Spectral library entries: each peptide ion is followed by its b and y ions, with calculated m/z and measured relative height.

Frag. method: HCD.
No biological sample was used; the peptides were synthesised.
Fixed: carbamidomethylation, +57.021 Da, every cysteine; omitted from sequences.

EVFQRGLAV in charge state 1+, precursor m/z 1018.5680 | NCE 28
    229.118=9 b2
    515.330=15 y5
    660.346=100 b5
    717.368=9 b6
    790.457=14 y7
    830.452=13 b7
    889.525=79 y8
    901.489=64 b8

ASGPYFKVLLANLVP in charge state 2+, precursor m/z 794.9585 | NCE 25
    116.071=14 y1
    215.139=11 y2
    476.214=3 b5
    482.269=2 b9^2+
    538.811=9 b10^2+
    574.329=22 b11^2+
    623.282=4 b6
    631.351=100 b12^2+
    687.893=67 b13^2+
    737.427=4 b14^2+
    751.377=2 b7
    850.446=4 b8
    963.530=6 b9
    1076.614=7 b10
    1147.651=8 b11
    1261.694=15 b12
    1374.778=8 b13
    1473.846=3 b14

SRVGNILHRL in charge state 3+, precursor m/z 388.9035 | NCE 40
    132.102=4 y1
    213.135=9 y3^2+
    244.140=17 b2
    288.203=12 y2
    343.209=4 b3
    400.230=18 b4
    425.262=72 y3
    514.273=100 b5
    538.346=26 y4
    627.357=4 b6
    651.430=1 y5

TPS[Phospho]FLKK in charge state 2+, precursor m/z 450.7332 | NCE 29
    147.113=64 y1
    199.108=79 b2
    275.208=31 y2
    351.683=6 y5^2+
    366.106=3 b3
    388.292=14 y3
    400.209=100 y6^2+
    513.174=11 b4
    535.360=36 y4
    626.259=10 b5
    754.354=7 b6
    799.411=8 y6

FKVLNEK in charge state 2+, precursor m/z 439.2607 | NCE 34
    147.113=18 y1
    276.171=14 b2
    365.727=17 y6^2+
    375.239=10 b3
    390.198=38 y3
    488.323=1 b4
    503.282=46 y4
    602.351=100 y5
    730.446=22 y6

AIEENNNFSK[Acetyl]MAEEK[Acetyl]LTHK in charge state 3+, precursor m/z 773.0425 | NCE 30
    147.113=19 y1
    185.128=100 b2
    284.172=19 y2
    314.171=9 b3
    385.219=30 y3
    498.303=19 y4
    649.842=10 y10^2+
    668.409=21 y5
    693.358=37 y11^2+
    766.893=27 y12^2+
    797.452=29 y6
    823.914=28 y13^2+
    880.935=18 y14^2+
    926.494=43 y7
    937.957=42 y15^2+
    997.531=61 y8
    1002.478=35 y16^2+
    1067.000=58 y17^2+
    1128.572=66 y9
    1298.677=22 y10
    1385.709=38 y11
    1532.778=8 y12

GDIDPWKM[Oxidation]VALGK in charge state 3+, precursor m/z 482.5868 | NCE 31
    147.113=9 y1
    173.056=14 b2
    204.134=19 y2
    244.166=1 y5^2+
    286.140=4 b3
    317.218=9 y3
    381.731=3 y7^2+
    388.255=11 y4
    401.167=4 b4
    474.770=9 y8^2+
    480.218=2 b8^2+
    487.324=5 y5
    523.297=100 y9^2+
    580.810=26 y10^2+
    634.359=10 y6
    637.352=16 y11^2+
    684.299=1 b6
    694.866=2 y12^2+
    762.454=12 y7
    812.394=2 b7
    948.534=5 y8
    959.429=2 b8
    1045.586=3 y9

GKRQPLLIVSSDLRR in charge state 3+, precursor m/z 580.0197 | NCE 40
    166.114=3 y2^2+
    175.119=100 y1
    186.124=10 b2
    222.656=75 y3^2+
    235.645=3 b4^2+
    280.169=4 y4^2+
    284.172=8 b5^2+
    323.685=3 y5^2+
    331.220=4 y2
    340.714=36 b6^2+
    342.225=25 b3
    367.201=10 y6^2+
    397.256=41 b7^2+
    416.735=11 y7^2+
    444.304=22 y3
    453.798=12 b8^2+
    470.283=24 b4
    473.277=9 y8^2+
    529.819=6 y9^2+
    567.336=5 b5
    586.362=5 y10^2+
    634.888=22 y11^2+
    646.363=8 y5
    680.420=31 b6
    698.917=4 y12^2+
    733.395=21 y6
    782.470=3 b14^2+
    793.504=47 b7
    832.464=13 y7
    906.588=12 b8
    945.548=4 y8
    1058.632=3 y9
    1294.748=9 b12

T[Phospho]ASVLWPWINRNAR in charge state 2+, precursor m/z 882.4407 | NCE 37
    175.119=21 y1
    246.156=4 y2
    360.199=8 y3
    513.783=28 y8^2+
    516.300=2 y4
    606.823=22 y9^2+
    630.343=3 y5
    663.365=11 y10^2+
    712.899=8 y11^2+
    756.415=11 y12^2+
    791.934=100 y13^2+
    929.506=4 y7
    1026.559=50 y8
    1212.638=13 y9
    1325.723=6 y10

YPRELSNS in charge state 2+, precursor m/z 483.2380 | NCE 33
    106.050=53 y1
    220.093=31 y2
    546.267=36 b4
    659.351=59 b5
    705.353=19 y6
    746.383=100 b6
    802.405=90 y7
    860.426=65 b7

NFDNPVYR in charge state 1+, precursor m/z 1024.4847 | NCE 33
    175.119=25 y1
    262.119=10 b2
    338.182=5 y2
    377.146=7 b3
    491.188=12 b4
    534.303=23 y4
    588.241=6 b5
    648.346=100 y5
    687.310=3 b6
    763.373=4 y6

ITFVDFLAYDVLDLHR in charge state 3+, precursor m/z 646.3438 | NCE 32
    175.119=29 y1
    215.139=38 b2
    312.178=13 y2
    425.262=38 y3
    515.769=7 y8^2+
    540.289=36 y4
    551.288=11 y9^2+
    576.303=4 b5
    607.830=5 y10^2+
    653.373=45 y5
    681.364=9 y11^2+
    723.371=4 b6
    738.878=10 y12^2+
    752.441=36 y6
    788.412=7 y13^2+
    861.946=5 y14^2+
    867.468=60 y7
    1030.532=100 y8
    1101.569=94 y9
    1214.653=31 y10
    1361.721=11 y11
    1476.748=16 y12

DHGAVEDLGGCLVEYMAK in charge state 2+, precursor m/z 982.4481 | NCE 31
    147.113=21 y1
    218.150=23 y2
    253.093=100 b2
    310.115=44 b3
    349.190=16 y3
    381.152=68 b4
    480.220=35 b5
    512.254=23 y4
    556.227=7 b11^2+
    609.263=17 b6
    612.769=8 b12^2+
    641.296=25 y5
    662.304=4 b13^2+
    724.290=22 b7
    726.825=5 b14^2+
    740.365=12 y6
    837.374=21 b8
    853.449=11 y7
    894.395=6 b9
    924.935=4 y17^2+
    1070.501=6 y9
    1111.447=6 b11
    1127.522=25 y10
    1224.531=11 b12
    1240.606=13 y11
    1323.600=3 b13
    1355.633=11 y12
    1452.642=11 b14
    1484.676=20 y13
    1583.744=15 y14
    1615.706=8 b15
    1711.803=16 y16